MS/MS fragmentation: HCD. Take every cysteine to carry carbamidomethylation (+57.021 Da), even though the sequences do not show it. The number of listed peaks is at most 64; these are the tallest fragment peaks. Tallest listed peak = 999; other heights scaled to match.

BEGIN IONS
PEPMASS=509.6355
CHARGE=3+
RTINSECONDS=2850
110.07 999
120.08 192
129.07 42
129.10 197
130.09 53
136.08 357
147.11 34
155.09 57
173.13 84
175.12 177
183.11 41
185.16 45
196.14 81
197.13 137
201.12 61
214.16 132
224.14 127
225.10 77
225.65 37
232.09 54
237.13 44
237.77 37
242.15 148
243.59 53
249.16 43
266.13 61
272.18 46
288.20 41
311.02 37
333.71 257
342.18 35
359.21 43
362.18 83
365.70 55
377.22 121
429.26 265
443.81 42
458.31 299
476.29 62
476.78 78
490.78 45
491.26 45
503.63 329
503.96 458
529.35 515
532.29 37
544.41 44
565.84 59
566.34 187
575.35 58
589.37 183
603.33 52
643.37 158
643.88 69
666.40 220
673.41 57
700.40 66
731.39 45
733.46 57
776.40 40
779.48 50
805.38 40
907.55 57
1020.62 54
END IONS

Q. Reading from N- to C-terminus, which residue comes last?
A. R, that is, arginine.

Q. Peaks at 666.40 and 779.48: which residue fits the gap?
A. They sit 113.08 apart, and that matches leucine or isoleucine (L/I) (residue mass 113.08).

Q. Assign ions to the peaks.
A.
175.12 y1
288.20 y2
458.31 y4
529.35 y5
666.40 y6
333.71 y6(2+)
779.48 y7
907.55 y8
1020.62 y9
643.37 y11(2+)
429.26 y11(3+)
242.15 b2
566.34 y10-NH3(2+)
224.14 b2-H2O
362.18 b3-NH3
603.33 b5-NH3
731.39 b6-NH3
365.70 b6-H2O(2+)
490.78 b8-H2O(2+)
491.26 b8-NH3(2+)
214.16 a2
503.63 precursor-H2O(3+)
503.96 precursor-NH3(3+)
266.13 internal HQ
110.07 imm H

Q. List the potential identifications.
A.
1) QLHQLQLHAAVLR - 99%